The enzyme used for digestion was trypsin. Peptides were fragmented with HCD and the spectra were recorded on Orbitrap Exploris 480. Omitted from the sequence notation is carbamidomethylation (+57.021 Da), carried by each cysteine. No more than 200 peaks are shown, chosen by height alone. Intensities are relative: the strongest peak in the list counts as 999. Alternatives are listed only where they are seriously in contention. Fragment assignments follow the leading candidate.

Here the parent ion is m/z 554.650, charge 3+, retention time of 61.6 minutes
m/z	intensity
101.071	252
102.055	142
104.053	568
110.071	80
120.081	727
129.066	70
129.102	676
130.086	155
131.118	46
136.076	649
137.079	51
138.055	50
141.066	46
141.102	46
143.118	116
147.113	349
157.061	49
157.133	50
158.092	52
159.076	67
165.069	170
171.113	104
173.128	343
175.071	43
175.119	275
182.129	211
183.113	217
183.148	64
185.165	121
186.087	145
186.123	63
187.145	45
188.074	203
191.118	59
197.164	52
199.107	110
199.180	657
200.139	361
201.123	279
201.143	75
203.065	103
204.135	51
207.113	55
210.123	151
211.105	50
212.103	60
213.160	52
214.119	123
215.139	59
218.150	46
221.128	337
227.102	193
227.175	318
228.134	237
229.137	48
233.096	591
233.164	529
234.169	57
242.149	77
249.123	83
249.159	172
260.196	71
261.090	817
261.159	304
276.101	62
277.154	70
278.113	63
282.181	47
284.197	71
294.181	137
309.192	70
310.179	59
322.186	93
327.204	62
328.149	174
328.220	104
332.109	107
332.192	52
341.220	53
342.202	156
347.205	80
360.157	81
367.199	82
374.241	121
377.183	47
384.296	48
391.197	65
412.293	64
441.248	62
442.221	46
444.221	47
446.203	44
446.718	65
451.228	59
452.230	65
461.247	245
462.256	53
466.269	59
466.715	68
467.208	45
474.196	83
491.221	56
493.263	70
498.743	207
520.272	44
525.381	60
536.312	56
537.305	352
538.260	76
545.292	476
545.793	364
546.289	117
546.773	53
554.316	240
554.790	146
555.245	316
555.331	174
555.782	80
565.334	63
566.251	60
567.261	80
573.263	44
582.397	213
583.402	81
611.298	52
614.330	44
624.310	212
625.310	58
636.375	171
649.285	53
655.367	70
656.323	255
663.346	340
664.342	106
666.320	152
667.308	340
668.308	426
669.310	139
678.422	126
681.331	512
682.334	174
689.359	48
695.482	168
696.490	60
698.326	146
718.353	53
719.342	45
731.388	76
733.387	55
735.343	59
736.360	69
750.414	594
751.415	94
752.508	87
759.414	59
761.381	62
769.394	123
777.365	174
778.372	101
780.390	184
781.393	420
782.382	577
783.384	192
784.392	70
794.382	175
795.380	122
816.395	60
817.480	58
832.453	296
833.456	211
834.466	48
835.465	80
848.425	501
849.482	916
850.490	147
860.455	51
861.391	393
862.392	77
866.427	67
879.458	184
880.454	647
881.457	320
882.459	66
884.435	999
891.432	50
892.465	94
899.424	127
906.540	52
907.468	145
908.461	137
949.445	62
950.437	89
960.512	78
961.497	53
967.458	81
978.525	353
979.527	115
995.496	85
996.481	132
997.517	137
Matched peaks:
  175.119 y1
  347.205 y3
  461.247 y4
  624.310 y5
  681.331 y6
  782.382 y7
  967.458 y9
  412.293 b4
  525.381 b5
  582.397 b6
  695.482 b7
  752.508 b8
  158.092 y1-NH3
  444.221 y4-NH3
  446.718 y8-H2O^2
  949.445 y9-H2O
  950.437 y9-NH3
  282.181 b3-NH3
  141.102 b3-H2O^2
  384.296 a4
  101.071 immonium Q
  136.076 immonium Y
  137.079 immonium Y iso1
  583.402 b6 iso1
  625.310 y5 iso1
  682.334 y6 iso1
  696.490 b7 iso1
  783.384 y7 iso1
  784.392 y7 iso2
Interpretation: KIGIIGLGQTGYNTAR, very likely
Modifications: none | Chemical formula: C73H124N22O22 | Theoretical neutral mass: 1660.9261 Da | Share of listed intensity explained: 14% | Bond coverage: 11 of 15 | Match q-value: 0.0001 | Measured neutral mass: 1660.928 Da
Probable second peptide in the scan: MEVNVYNIK, 2+, precursor 555.29. Ions: y1 147.113, y2 260.196, b2 261.090, b3 360.157, y3 374.241, y4 537.305, y5 636.375, y6 750.414, y7 849.482, y8 978.525